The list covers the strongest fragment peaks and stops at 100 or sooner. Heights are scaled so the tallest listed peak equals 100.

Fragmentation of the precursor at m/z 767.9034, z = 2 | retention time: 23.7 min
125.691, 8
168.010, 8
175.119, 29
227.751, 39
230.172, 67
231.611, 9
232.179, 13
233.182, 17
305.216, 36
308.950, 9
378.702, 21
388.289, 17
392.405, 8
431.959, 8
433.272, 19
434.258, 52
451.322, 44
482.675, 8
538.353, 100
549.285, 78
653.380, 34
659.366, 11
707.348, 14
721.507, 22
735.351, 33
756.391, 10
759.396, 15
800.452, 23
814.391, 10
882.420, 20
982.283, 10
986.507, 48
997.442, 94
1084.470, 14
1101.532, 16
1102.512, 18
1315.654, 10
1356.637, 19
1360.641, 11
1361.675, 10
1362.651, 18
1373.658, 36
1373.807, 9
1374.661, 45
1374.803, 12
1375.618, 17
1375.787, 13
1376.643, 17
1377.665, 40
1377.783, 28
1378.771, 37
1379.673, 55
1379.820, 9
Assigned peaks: y1 451.322; y2 538.353; y3 653.380; y4 800.452; y6 986.507; y7 1101.532; b1 434.258; b2 549.285; b4 735.351; b5 882.420; b6 997.442; b7 1084.470; prec-17(2+) 759.396; intact tag 305.216
Candidate: [+304.2071]-EDGEFDSK[+304.2071], probability 0.90
Modified residues: a TMTpro tag on the N-terminus and a TMTpro tag on K8 | Error: +7.5 ppm | Cleavages seen: 6 of 7 | Taxon: Homo sapiens | Observed mass: 1533.792 Da | Order taken from the database: G3-E4

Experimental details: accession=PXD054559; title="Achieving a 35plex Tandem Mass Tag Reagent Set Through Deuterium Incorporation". Sampled organism(s): Homo sapiens. Conditions of this sample: material: cells. Proteolytic enzyme: trypsin. Fragmentation mode: HCD.